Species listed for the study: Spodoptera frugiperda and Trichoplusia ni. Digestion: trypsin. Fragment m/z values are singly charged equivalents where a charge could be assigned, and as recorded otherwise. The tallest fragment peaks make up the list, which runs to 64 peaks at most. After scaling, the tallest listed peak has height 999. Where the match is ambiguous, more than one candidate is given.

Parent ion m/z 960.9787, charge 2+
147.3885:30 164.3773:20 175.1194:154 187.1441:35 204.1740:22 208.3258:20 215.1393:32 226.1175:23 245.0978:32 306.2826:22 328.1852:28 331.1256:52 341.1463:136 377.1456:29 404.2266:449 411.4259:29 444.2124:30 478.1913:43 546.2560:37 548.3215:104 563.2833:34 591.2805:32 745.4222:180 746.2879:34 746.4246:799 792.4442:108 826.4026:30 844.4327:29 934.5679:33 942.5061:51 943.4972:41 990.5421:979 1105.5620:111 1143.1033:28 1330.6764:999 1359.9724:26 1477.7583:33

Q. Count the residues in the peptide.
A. The peptide is 16 residues long.

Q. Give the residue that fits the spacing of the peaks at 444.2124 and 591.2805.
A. A residue mass of 147.0684, that of phenylalanine (F), matches the observed gap of 147.0681.

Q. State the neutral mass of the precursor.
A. 1919.943 Da; that is (m/z − 1.00728) times 2.

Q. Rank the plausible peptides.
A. ITDNFPQDPTPFPYLR [99%]

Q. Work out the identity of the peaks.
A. y(11) = 1330.6764, y(8) = 990.5421, y(1) = 175.1194, internal-PQD = 341.1463, y(9) = 1105.5620, y(6) = 792.4442, y(4) = 548.3215, internal-TDN = 331.1256, internal-TDNF = 478.1913, a(2) = 187.1441, a(5) = 563.2833, y(12) = 1477.7583, b(2) = 215.1393, b(5) = 591.2805, b(4) = 444.2124, internal-DNF = 377.1456, internal-PQ = 226.1175

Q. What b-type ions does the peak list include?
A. b2, b4 and b5.

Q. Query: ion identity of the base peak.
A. The ion y(11) gives the peak at m/z 1330.6764; it corresponds to the last 11 residues (PQDPTPFPYLR), charge 1+.